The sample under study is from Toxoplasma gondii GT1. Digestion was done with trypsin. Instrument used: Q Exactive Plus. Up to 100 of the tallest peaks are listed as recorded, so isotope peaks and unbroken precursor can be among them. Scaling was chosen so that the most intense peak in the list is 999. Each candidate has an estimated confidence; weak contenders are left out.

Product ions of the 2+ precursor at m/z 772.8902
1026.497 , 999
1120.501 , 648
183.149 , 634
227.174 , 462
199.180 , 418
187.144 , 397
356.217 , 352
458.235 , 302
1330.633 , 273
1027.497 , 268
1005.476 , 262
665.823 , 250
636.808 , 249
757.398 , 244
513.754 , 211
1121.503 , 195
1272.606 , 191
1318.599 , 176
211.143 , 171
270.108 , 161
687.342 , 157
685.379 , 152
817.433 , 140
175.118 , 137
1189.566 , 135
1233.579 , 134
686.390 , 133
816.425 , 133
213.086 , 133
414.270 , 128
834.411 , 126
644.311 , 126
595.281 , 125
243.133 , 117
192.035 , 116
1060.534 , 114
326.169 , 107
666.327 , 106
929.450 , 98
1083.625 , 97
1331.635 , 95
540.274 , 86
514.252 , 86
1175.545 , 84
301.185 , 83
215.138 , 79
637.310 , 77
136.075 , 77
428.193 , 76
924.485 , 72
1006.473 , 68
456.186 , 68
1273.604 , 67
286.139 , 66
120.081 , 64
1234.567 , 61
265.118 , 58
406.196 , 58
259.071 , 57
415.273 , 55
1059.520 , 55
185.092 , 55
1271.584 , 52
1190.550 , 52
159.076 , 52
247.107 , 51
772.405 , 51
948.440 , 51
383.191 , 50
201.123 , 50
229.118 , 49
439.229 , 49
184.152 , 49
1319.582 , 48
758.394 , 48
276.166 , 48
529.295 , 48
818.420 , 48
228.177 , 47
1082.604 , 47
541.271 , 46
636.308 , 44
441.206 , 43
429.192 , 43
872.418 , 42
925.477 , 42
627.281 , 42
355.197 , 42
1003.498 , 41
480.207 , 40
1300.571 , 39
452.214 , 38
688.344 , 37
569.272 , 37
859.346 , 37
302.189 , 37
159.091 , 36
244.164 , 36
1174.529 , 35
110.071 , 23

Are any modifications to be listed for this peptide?
Nope.

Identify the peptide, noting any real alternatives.
ILEYPGDLWPGER - 0.99

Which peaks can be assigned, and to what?
136.075	imm(Y)
159.091	imm(W)
175.118	y1
199.180	a2
227.174	b2
228.177	b2 isotope
270.108	internal PGD
286.139	internal GDL
356.217	b3
383.191	internal PGDL
406.196	internal LEY
441.206	y4-NH3
458.235	y4
513.754	y9^2+
514.252	y9^2+ isotope
569.272	internal PGDLW
595.281	y10^2+
627.281	y5-NH3
644.311	y5
666.327	internal PGDLWP
757.398	y6
872.418	y7
929.450	y8
1026.497	y9
1027.497	y9 isotope
1189.566	y10
1318.599	y11

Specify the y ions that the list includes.
y1, y4, y5, y6, y7, y8, y9, y10 and y11.

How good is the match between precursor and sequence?
Error in ppm: -0.8 (calculated m/z 772.8908).

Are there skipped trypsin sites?
No site was missed.

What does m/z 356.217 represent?
m/z: 356.217 | Ion: b3 | Description: the first 3 residues (ILE), charge 1+